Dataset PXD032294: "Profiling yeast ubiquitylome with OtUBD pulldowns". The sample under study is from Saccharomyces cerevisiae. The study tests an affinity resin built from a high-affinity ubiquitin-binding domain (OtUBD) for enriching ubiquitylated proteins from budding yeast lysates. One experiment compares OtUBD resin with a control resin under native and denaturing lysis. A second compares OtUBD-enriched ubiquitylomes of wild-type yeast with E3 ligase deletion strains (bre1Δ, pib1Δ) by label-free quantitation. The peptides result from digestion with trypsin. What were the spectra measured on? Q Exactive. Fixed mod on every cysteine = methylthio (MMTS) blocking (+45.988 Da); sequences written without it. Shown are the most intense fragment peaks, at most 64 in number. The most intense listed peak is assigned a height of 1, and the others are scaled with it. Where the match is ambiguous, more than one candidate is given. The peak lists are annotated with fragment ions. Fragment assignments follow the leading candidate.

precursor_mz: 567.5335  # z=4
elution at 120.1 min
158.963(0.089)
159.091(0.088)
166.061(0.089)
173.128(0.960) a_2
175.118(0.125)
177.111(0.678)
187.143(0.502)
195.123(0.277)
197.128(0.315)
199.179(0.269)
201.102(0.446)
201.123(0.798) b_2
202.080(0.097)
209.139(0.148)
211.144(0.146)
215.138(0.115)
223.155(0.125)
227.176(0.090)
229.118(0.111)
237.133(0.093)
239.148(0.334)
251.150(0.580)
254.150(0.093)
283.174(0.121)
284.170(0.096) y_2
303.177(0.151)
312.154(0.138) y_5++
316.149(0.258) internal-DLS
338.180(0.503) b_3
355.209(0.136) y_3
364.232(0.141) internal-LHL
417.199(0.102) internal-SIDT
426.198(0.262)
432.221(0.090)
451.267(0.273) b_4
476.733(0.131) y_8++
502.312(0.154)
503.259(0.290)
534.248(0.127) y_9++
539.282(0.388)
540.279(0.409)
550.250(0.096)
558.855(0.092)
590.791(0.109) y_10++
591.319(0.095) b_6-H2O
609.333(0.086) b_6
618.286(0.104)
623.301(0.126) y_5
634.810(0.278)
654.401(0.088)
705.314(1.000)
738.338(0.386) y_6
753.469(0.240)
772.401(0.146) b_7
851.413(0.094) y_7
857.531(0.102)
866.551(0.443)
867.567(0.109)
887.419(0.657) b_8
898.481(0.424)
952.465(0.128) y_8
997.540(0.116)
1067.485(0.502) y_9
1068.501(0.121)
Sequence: SLHLTGYDLSIDTLDMHAHK
Match confidence: secure, 99%
Mods: none | Chemical formula: C99H155N27O32S | Calculated mass: 2266.1052 Da | Mass error: -0.1 ppm | Intensity explained: 38% | Organism: Saccharomyces cerevisiae